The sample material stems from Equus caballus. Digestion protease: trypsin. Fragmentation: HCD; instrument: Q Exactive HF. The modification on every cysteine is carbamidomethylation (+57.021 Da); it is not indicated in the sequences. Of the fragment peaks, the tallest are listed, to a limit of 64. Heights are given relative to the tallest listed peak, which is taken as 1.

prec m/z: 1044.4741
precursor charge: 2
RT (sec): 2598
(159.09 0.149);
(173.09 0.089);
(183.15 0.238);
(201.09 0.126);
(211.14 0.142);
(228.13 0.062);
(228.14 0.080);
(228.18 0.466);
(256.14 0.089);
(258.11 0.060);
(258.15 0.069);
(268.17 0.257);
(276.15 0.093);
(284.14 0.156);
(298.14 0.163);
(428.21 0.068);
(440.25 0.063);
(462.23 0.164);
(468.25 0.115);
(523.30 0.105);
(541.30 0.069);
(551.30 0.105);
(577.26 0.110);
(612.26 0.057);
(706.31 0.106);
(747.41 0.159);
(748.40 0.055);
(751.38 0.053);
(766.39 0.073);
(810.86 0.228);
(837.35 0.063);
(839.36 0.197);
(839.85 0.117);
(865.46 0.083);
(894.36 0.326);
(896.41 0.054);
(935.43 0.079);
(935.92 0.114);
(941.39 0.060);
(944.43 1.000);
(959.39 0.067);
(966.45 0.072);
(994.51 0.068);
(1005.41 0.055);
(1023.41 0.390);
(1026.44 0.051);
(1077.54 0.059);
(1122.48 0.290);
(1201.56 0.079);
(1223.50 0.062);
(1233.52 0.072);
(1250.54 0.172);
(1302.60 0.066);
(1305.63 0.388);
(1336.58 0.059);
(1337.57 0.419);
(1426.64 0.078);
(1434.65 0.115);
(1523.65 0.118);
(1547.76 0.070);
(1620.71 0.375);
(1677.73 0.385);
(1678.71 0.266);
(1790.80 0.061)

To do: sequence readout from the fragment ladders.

The precursor appears at m/z 1044.4741 with charge 2+; its neutral mass is 2086.934 Da.

y series, C-terminal end first, starting from the mass of water plus a proton (19.018):
y2 276.15: +257.13 = possibly A + W, or E + K, or R + T
y3 462.23: +186.08 = W
y4 577.26: +115.03 = D
y5 706.31: +129.05 = E
y6 837.35: +131.04 = M
y7 894.36: +57.01 = G
y8 1023.41: +129.05 = E
y9 1122.48: +99.07 = V
y10 1250.54: +128.06 = Q
y11 1337.57: +87.03 = S
y12 1523.65: +186.08 = W
y13 1620.71: +97.06 = P
y14 1677.73: +57.02 = G
y15 1790.80: +113.07 = L/I
How far from the last y ion to MH+? 297.14 = a stretch of undetermined residues

We read the b series from the N-terminus, starting from a proton (1.007):
b2 201.09: +200.08 = possibly A + E
b3 298.14: +97.05 = P
b5 468.25: +170.11 = possibly A + V, or G + L/I
b7 751.38: +283.13 = possibly P + W

The steps fix (200.08 Da)PLGPWSQVEGMEDW(257.13 Da), where a mass stands for residues that they leave open. L is written for L/I.

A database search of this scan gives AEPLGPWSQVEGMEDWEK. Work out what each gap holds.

The gap of 200.08 is AE, calculated 200.080.
The gap of 257.13 is EK, calculated 257.138.
Its calculated mass is 2086.931 Da, and the precursor gives 2086.934.

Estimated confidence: 0.99
Marked peaks: 159.09 is immonium W, 173.09 is a2, 183.15 is PL-CO internal, 201.09 is b2, 211.14 is PL internal, 228.13 is QV internal, 256.14 is PW-CO internal, 258.15 is y2-H2O, 268.17 is PLG internal, 276.15 is y2, 284.14 is PW internal, 298.14 is b3, 440.25 is a5, 462.23 is y3, 468.25 is b5, 551.30 is PLGPW internal, 577.26 is y4, 706.31 is y5, 751.38 is b7, 810.86 is y13^2+, 837.35 is y6, 839.36 is y14^2+, 894.36 is y7, 935.43 is y16-H2O^2+, 935.92 is y16-NH3^2+, 944.43 is y16^2+, 1005.41 is y8-H2O, 1023.41 is y8, 1122.48 is y9, 1233.52 is y10-NH3, 1250.54 is y10, 1337.57 is y11, 1523.65 is y12, 1620.71 is y13, 1677.73 is y14, 1790.80 is y15